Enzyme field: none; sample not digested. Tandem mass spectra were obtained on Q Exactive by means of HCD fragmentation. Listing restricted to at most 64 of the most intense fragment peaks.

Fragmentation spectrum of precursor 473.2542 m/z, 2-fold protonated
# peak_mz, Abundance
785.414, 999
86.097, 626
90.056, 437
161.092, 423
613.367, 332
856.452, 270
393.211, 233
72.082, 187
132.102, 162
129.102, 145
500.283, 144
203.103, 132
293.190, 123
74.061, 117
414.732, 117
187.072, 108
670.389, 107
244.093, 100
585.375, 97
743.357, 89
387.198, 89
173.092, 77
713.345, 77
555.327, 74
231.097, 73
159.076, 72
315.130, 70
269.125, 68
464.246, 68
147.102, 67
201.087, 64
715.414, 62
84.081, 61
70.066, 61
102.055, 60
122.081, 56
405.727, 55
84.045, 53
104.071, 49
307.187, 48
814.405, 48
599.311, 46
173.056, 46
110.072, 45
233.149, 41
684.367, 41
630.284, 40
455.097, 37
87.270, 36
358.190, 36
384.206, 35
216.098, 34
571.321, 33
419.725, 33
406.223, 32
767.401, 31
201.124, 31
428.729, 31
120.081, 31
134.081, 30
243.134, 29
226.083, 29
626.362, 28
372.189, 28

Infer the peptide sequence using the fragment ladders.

With a charge of 2+, the precursor at m/z 473.2542 amounts to 944.494 Da as a neutral molecule.

Series: y; read from: C-terminus; start: water plus a proton (19.018):
y1 90.056: +71.038 = A
y2 161.092: +71.036 = A
y ion 715.414: +554.322 = an unresolved gap
From the last y ion to the whole peptide (MH+): 230.09 = tentatively E + T, order unknown

b ladder, starting at 1.007 for a proton, read from the N-terminus:
b2 231.097: +230.090 = tentatively E + T, or M + V, order unknown
b3 387.198: +156.101 = R
b4 500.283: +113.085 = L/I
b5 613.367: +113.084 = L/I
b6 670.389: +57.022 = G
b7 785.414: +115.025 = D
b8 856.452: +71.038 = A
Going from the last b ion to the whole peptide (MH+ minus water): 71.04 = A

Together the steps give <230.090>RLLGDAA, with each open stretch written as its mass. Read L as L or I.

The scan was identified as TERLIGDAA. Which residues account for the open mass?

The gap of 230.090 is TE, calculated 230.090.
Whole peptide: calculated 944.493 Da, measured 944.494.

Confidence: very high, 99%
Annotation: 74.061: a1; 84.045: E-H2O immonium; 86.097: L/I immonium; 90.056: y1; 102.055: E immonium; 159.076: internal DA-CO; 161.092: y2; 173.056: internal GD; 187.072: internal DA; 203.103: a2; 231.097: b2; 244.093: internal GDA; 307.187: b5++; 315.130: y4-H2O; 384.206: b7-H2O++; 387.198: b3; 393.211: b7++; 419.725: b8-H2O++; 428.729: b8++; 464.246: p-H2O++; 500.283: b4; 585.375: a5; 613.367: b5; 670.389: b6; 715.414: y7; 767.401: b7-H2O; 785.414: b7; 856.452: b8